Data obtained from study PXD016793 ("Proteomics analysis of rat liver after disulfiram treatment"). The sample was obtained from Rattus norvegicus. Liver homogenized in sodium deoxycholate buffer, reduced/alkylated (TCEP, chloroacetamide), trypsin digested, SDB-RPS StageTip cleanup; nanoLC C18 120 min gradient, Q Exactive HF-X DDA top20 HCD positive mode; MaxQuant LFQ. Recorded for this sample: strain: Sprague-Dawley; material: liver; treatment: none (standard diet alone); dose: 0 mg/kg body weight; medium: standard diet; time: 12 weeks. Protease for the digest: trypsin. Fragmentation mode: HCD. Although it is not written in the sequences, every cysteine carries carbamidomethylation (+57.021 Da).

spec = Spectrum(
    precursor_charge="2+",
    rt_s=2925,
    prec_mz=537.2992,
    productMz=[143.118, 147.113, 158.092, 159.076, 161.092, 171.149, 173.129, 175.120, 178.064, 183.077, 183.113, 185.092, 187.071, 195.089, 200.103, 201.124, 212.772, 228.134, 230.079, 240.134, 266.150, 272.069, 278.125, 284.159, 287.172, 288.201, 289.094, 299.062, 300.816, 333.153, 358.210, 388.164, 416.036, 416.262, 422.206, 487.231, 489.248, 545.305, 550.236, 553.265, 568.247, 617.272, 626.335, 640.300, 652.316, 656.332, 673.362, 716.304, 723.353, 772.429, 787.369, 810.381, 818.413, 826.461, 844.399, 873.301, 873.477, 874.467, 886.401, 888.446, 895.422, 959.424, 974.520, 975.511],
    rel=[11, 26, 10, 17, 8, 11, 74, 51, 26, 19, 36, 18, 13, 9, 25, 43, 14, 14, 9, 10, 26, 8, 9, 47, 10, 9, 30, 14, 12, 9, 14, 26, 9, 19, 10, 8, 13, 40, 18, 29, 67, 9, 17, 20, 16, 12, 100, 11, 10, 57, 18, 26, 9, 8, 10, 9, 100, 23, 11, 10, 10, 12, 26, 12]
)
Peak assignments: y(1) 175.120, y(2) 288.201, y(3) 416.262, y(4) 545.305, y(5) 673.362, y(6) 772.429, y(7) 873.477, y(8) 974.520, b(2) 201.124, y(1)-NH3 158.092, y(5)-NH3 656.332, b(2)-H2O 183.113, b(3)-H2O 284.159, a(2) 173.129, internal VQ 228.134
Rank 1: VTTVQEQLR 99%
Mods: none
Elemental formula: C45H80N14O16
Error: -3.6 ppm
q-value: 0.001
From protein: spleen exonuclease (Pld4, A6KBW2)
Position in protein: 495-503
Organism: Rattus norvegicus
Observed mass: 1072.584 Da
Order taken from the database: none